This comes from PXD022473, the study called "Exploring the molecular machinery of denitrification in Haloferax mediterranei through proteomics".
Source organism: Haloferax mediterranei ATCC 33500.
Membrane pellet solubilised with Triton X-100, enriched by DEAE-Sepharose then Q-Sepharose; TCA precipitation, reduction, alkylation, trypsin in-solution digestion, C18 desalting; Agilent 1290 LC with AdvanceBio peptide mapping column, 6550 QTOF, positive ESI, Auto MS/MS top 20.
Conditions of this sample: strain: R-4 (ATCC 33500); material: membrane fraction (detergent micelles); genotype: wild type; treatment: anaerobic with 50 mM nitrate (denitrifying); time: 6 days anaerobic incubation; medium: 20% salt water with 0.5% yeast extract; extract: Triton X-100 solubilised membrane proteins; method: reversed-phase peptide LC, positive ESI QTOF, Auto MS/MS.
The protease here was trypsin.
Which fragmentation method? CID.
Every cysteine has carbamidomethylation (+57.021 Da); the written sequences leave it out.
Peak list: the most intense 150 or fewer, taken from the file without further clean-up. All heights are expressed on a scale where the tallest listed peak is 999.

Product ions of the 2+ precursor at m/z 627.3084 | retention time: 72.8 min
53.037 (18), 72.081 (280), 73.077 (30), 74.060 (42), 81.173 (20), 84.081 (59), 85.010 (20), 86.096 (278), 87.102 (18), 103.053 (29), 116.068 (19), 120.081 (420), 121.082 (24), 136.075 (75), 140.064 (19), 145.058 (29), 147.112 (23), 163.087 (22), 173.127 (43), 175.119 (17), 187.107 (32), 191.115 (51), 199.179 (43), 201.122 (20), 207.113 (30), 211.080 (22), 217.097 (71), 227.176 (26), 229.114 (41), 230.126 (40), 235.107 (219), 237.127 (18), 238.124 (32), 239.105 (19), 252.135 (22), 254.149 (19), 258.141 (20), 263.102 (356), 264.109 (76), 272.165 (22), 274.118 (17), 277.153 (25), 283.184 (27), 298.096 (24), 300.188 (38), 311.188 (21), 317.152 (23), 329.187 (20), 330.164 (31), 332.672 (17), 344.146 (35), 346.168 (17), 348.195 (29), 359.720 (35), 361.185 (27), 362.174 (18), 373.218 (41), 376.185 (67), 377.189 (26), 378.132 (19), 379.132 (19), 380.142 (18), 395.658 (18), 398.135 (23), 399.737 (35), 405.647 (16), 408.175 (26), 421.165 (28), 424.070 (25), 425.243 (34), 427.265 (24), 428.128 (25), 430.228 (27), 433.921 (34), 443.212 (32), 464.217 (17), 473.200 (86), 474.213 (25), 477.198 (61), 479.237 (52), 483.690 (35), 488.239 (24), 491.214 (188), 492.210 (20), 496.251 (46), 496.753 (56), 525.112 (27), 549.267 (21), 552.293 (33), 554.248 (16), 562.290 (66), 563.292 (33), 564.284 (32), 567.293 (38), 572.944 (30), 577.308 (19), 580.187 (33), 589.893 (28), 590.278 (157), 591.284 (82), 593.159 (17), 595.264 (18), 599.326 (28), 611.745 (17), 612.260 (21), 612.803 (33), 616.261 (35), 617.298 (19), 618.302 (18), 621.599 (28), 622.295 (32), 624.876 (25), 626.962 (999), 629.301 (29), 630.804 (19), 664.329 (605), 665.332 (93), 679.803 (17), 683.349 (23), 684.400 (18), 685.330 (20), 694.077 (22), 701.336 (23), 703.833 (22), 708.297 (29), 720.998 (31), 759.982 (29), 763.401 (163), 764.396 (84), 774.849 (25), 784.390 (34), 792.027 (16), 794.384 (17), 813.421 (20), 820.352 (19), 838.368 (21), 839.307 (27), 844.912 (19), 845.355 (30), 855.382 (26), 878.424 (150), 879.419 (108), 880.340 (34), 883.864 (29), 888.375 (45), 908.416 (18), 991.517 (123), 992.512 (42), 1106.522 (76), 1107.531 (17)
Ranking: {"FDLDVPSGFEK": "almost certain, 99%"}
PTMs: none
Theoretical neutral mass: 1252.5976 Da
Mass error: +3.7 ppm
Bond coverage: 6 of 10
Organism: Haloferax mediterranei
Neutral mass: 1252.602 Da
Residues the ladder does not order: P6-E10
Peak annotations: 147.112 -> y1; 664.329 -> y6; 332.672 -> y6^2; 763.401 -> y7; 878.424 -> y8; 991.517 -> y9; 496.251 -> y9^2; 1106.522 -> y10; 263.102 -> b2; 376.185 -> b3; 491.214 -> b4; 590.278 -> b5; 258.141 -> y2-H2O; 549.267 -> y5-H2O; 473.200 -> b4-H2O; 235.107 -> a2; 348.195 -> a3; 562.290 -> a5; 344.146 -> internal DLD; 443.212 -> internal DLDV; 72.081 -> Imm-V; 84.081 -> Imm-K-NH3; 86.096 -> Imm-L/I; 120.081 -> Imm-F; 377.189 -> b3+i; 496.753 -> y9^2+i; 563.292 -> a5+i; 591.284 -> b5+i; 665.332 -> y6+i; 879.419 -> y8+i; 992.512 -> y9+i; 1107.531 -> y10+i